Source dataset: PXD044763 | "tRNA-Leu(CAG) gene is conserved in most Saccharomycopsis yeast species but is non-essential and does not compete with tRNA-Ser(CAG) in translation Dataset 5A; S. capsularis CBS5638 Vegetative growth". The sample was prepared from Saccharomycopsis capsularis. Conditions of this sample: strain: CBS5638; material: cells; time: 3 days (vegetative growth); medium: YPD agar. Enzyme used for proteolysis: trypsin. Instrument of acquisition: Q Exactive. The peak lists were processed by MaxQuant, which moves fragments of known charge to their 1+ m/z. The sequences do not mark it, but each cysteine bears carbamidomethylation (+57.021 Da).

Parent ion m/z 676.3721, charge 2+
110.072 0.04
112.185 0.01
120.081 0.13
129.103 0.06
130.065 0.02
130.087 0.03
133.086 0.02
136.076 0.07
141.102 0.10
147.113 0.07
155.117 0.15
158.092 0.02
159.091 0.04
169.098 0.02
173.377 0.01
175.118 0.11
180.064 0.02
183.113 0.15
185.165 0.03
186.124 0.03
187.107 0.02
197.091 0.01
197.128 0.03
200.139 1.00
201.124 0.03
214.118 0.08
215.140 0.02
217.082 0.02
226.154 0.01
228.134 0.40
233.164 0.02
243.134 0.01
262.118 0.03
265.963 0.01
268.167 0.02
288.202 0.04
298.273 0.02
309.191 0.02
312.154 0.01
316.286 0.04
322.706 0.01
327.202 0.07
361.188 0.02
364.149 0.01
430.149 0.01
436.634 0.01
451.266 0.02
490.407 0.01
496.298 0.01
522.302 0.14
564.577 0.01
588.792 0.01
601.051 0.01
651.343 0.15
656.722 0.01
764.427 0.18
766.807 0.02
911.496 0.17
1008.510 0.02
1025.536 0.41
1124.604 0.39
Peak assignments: 175.118: y1 +R, 288.202: y2 +L, 451.266: y3 +Y, 522.302: y4 +A, 651.343: y5 +E, 764.427: y6 +L, 911.496: y7 +F, 1025.536: y8 +N, 1124.604: y9 +V, 228.134: b2 +NI, 327.202: b3 +V, 158.092: y1-NH3, 1008.510: y8-NH3, 309.191: b3-H2O, 200.139: a2, 186.124: internal VN-CO, 214.118: internal VN, 215.140: internal LE-CO, 243.134: internal LE, 262.118: internal NF, 361.188: internal VNF, 364.149: internal EAY, 120.081: Imm-F, 136.076: Imm-Y
Interpretation: NIVNFLEAYLR
Confidence: very strong
Lower-ranked matches: n/a
Theoretical neutral mass: 1350.7296 Da
From protein: non-specific serine/threonine protein kinase (DASC09_003050, A0AAV5QDF5)
Precursor neutral mass: 1350.730 Da
Order taken from the database: N1-I2